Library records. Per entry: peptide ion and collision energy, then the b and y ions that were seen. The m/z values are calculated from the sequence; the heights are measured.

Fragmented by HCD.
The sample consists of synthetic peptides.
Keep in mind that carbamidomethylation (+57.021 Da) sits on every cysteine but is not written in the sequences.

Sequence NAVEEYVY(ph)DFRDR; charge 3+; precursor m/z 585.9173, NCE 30
-----
785.832 100 [y11^2]
736.298 86 [y10^2]
607.255 40 [y8^2]
671.777 35 [y9^2]
186.087 32 [b2]
285.156 28 [b3]
175.119 20 [y1]
951.372 17 [y6]
525.724 14 [y7^2]
476.190 9 [y6^2]
821.351 9 [y12^2]
297.161 5 [y4^2]
593.315 5 [y4]
1050.440 5 [y7]
708.342 4 [y5]
1213.504 4 [y8]
290.146 3 [y2]
-----

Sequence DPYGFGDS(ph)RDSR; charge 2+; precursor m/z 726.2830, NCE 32
-----
262.151 100 [y2]
668.770 40 [y11^2]
175.119 11 [y1]
213.087 8 [b2]
538.711 7 [y9^2]
1075.388 7 [b9]
700.277 5 [y5]
1076.416 5 [y9]
433.172 4 [b4]
580.240 4 [b5]
377.178 3 [y3]
872.326 3 [y7]
376.150 2 [b3]
533.279 2 [y4]
-----

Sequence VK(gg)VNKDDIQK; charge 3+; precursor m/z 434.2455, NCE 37
-----
147.113 100 [y1]
618.309 83 [y5]
860.447 64 [y7]
275.171 56 [y2]
503.282 51 [y4]
388.255 47 [y3]
746.404 47 [y6]
342.214 46 [b2]
959.516 44 [y8]
457.241 40 [b7^2]
430.727 29 [y7^2]
480.261 26 [y8^2]
913.474 17 [b7]
441.282 13 [b3]
-----

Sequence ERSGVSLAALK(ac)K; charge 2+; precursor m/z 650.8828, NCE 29
-----
317.218 100 [y2]
984.547 95 [b10]
871.463 64 [b9]
1154.653 61 [b11]
147.113 49 [y1]
586.362 49 [y11^2]
800.426 31 [b8]
430.302 29 [y3]
501.340 19 [y4]
400.717 16 [b8^2]
572.377 13 [y5]
729.389 13 [b7]
436.235 11 [b9^2]
772.493 11 [y7]
1015.615 10 [y10]
577.830 8 [b11^2]
286.151 7 [b2]
529.273 7 [b5]
492.777 4 [b10^2]
616.305 4 [b6]
928.583 4 [y9]
373.183 3 [b3]
685.461 3 [y6]
365.198 2 [b7^2]
-----

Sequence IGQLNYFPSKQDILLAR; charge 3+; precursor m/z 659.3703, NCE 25
-----
299.171 100 [b3]
782.928 72 [y13^2]
932.010 52 [y16^2]
472.324 46 [y4]
839.470 46 [y14^2]
700.435 45 [y6]
828.494 33 [y7]
585.408 29 [y5]
359.240 24 [y3]
412.255 24 [b4]
171.113 13 [b2]
246.156 12 [y2]
903.499 10 [y15^2]
175.119 8 [y1]
696.351 8 [b12^2]
570.840 4 [y10^2]
414.751 3 [y7^2]
638.838 3 [b11^2]
725.906 3 [y12^2]
752.893 3 [b13^2]
933.483 3 [b8]
574.809 2 [b10^2]
644.375 2 [y11^2]
1148.610 2 [b10]
1391.695 2 [b12]
809.435 1 [b14^2]
-----

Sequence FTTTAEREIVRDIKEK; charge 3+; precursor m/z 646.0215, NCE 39
-----
844.471 100 [y14^2]
830.954 95 [b14^2]
147.113 90 [y1]
894.994 79 [y15^2]
895.476 72 [b15^2]
710.365 38 [b12^2]
276.155 34 [y2]
249.123 31 [b2]
793.947 29 [y13^2]
517.334 17 [y4]
643.383 17 [y10^2]
404.250 16 [y3]
743.423 12 [y12^2]
652.852 9 [b11^2]
707.904 9 [y11^2]
1129.658 7 [y9]
766.907 5 [b13^2]
1000.615 5 [y8]
-----

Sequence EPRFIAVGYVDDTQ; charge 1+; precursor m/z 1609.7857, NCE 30
-----
1480.743 100 [y13]
1362.669 38 [b12]
1247.642 30 [b11]
1383.690 10 [y12]
1463.717 8 [b13]
813.462 4 [b7]
383.204 3 [b3]
714.393 3 [b6]
-----

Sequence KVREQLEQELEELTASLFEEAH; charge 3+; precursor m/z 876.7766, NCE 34
-----
156.077 100 [y1]
570.804 65 [b9^2]
756.389 44 [b12^2]
1004.468 37 [y9]
691.867 36 [b11^2]
227.114 34 [y2]
832.384 33 [y7]
627.346 32 [b10^2]
632.267 31 [y5]
883.500 31 [b7]
903.421 30 [y8]
506.283 25 [b8^2]
1140.601 25 [b9]
356.156 21 [y3]
485.199 21 [y4]
641.373 16 [b5]
745.352 16 [y6]
1117.552 16 [y10]
754.457 14 [b6]
1011.558 13 [b8]
812.931 9 [b13^2]
1246.595 9 [y11]
442.253 8 [b7^2]
863.455 7 [b14^2]
1253.685 7 [b10]
513.314 5 [b4]
1382.727 5 [b11]
384.272 4 [b3]
1375.638 4 [y12]
1511.770 4 [b12]
257.161 3 [b4^2]
873.415 2 [y15^2]
-----

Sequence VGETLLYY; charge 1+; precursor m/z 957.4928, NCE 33
-----
500.271 100 [b5]
286.140 58 [b3]
387.187 58 [b4]
345.145 39 [y2]
613.356 37 [b6]
157.097 21 [b2]
776.419 10 [b7]
458.229 5 [y3]
-----

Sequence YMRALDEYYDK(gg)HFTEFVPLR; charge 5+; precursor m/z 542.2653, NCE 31
-----
385.256 100 [y3]
193.132 17 [y3^2]
879.403 17 [b7]
175.119 16 [y1]
750.360 10 [b6]
1038.960 10 [b15^2]
1042.466 10 [b8]
288.203 8 [y2]
635.333 5 [b5]
375.684 3 [b6^2]
440.205 3 [b7^2]
484.324 3 [y4]
631.393 3 [y5]
692.976 3 [b15^3]
741.998 3 [b16^3]
923.914 3 [b13^2]
521.737 2 [b8^2]
694.378 2 [y10^2]
850.380 2 [b12^2]
974.438 2 [b14^2]
1320.557 2 [b10]
1112.494 1 [b16^2]
-----

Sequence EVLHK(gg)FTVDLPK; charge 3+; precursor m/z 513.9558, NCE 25
-----
656.375 100 [y10^2]
672.393 81 [y6]
571.345 69 [y5]
472.277 58 [y4]
244.166 47 [y2]
599.833 45 [y9^2]
357.250 29 [y3]
531.303 24 [y8^2]
819.461 17 [y7]
229.118 13 [b2]
705.909 11 [y11^2]
147.113 7 [y1]
336.700 7 [y6^2]
286.176 6 [y5^2]
485.261 6 [b7^2]
410.234 5 [y7^2]
592.309 5 [b9^2]
434.737 4 [b6^2]
479.261 4 [b4]
1061.599 4 [y8]
534.795 2 [b8^2]
648.851 2 [b10^2]
721.399 2 [b5]
1068.584 2 [b8]
361.203 1 [b5^2]
-----

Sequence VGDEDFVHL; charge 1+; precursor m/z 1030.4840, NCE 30
-----
269.161 100 [y2]
899.389 28 [b8]
663.262 22 [b6]
368.229 18 [y3]
762.330 15 [b7]
515.298 10 [y4]
516.194 10 [b5]
759.367 9 [y6]
401.167 7 [b4]
272.124 4 [b3]
-----

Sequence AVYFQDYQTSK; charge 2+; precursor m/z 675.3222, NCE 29
-----
1016.468 100 [y8]
869.400 95 [y7]
1179.532 81 [y9]
741.341 56 [y6]
171.113 35 [b2]
334.176 32 [b3]
626.314 27 [y5]
335.193 20 [y3]
590.269 13 [y9^2]
463.251 11 [y4]
508.738 11 [y8^2]
234.145 9 [y2]
147.113 6 [y1]
435.204 3 [y7^2]
481.245 3 [b4]
724.330 3 [b6]
887.393 1 [b7]
-----

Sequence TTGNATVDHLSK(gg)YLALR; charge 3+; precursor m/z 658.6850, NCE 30
-----
886.476 100 [y15^2]
765.425 35 [y12^2]
800.944 24 [y13^2]
203.103 17 [b2]
857.965 17 [y14^2]
964.557 14 [y7]
937.000 13 [y16^2]
665.367 11 [y10^2]
714.902 10 [y11^2]
607.854 9 [y9^2]
359.240 7 [y3]
635.388 7 [y5]
808.407 7 [b14^2]
1077.641 5 [y8]
175.119 4 [y1]
472.324 4 [y4]
288.203 3 [y2]
445.204 3 [b5]
1214.700 3 [y9]
1329.727 3 [y10]
-----